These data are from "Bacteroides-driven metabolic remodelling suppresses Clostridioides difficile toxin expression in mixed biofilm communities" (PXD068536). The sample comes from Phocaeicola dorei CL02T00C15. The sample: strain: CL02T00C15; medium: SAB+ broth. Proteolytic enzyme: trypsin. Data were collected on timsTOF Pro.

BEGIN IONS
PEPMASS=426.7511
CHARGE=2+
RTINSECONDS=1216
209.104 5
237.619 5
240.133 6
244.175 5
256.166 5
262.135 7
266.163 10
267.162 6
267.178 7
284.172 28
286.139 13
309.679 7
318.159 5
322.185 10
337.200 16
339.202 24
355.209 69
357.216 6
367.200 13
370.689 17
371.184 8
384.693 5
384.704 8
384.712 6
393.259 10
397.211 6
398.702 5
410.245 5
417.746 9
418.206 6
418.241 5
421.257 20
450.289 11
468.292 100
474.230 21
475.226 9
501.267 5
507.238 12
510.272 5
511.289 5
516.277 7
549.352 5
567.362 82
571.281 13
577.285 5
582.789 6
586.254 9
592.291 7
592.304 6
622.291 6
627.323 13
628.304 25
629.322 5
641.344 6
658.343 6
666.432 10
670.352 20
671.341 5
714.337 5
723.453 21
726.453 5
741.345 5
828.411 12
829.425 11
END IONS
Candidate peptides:
#1 EGVVIAHK, almost certain
Mods: none
Molecular formula: C38H65N11O11
Theoretical neutral mass: 851.4865 Da
Mass error: +1.3 ppm
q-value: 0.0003
Organism: Phocaeicola dorei
Observed mass: 851.488 Da
Residues the ladder does not order: H7-K8
Fragment ions:
* 284.172 = y2
* 355.209 = y3
* 468.292 = y4
* 567.362 = y5
* 666.432 = y6
* 723.453 = y7
* 286.139 = b3
* 266.163 = y2-18
* 337.200 = y3-18
* 367.200 = b4-18
* 417.746 = precursor-18(2+)
* 418.241 = precursor-17(2+)
* 209.104 = int AH
* 256.166 = int GVV
* 421.257 = int VIAH